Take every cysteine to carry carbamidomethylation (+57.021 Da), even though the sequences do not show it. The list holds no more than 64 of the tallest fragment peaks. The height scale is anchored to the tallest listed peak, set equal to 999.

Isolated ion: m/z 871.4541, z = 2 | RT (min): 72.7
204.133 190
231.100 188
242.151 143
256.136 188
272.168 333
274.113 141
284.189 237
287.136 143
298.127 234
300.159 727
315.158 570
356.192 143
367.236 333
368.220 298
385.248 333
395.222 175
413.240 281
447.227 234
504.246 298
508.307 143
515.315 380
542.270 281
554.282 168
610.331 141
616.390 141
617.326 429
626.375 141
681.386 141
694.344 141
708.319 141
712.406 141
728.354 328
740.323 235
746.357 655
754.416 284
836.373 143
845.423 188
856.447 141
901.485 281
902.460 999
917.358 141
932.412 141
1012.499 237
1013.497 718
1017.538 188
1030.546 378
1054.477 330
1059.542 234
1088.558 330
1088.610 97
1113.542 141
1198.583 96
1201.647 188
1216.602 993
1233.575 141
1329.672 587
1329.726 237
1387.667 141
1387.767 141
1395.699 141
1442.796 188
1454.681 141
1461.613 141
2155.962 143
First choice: EGLILWQGVELGDQGK - 90%
Modifications: none
Molecular formula: C78H124N20O25
Calculated monoisotopic mass: 1740.9046 Da
Precursor mass error: -6.3 ppm
Explained intensity: 46%
Fragment ions: 204.13 = y_2, 447.23 = y_4, 504.25 = y_5, 617.33 = y_6, 746.36 = y_7, 845.42 = y_8, 902.46 = y_9, 1216.60 = y_11, 1329.67 = y_12, 300.16 = b_3, 413.24 = b_4, 712.41 = b_6, 728.35 = y_7-18, 1012.50 = y_10-18, 1013.50 = y_10-17, 1198.58 = y_11-18, 395.22 = b_4-18, 508.31 = b_5-18, 385.25 = a_4

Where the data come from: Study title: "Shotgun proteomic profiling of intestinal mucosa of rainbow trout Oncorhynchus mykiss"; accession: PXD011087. The sample was obtained from Oncorhynchus mykiss. Conditions of this sample: material: posterior intestinal mucosa; treatment: mock exposure (sterile tryptic soya broth); time: 3 days post exposure; extract: FASP tryptic digest. Digestion of the proteins employed trypsin. Mass spectrometer: TripleTOF 5600.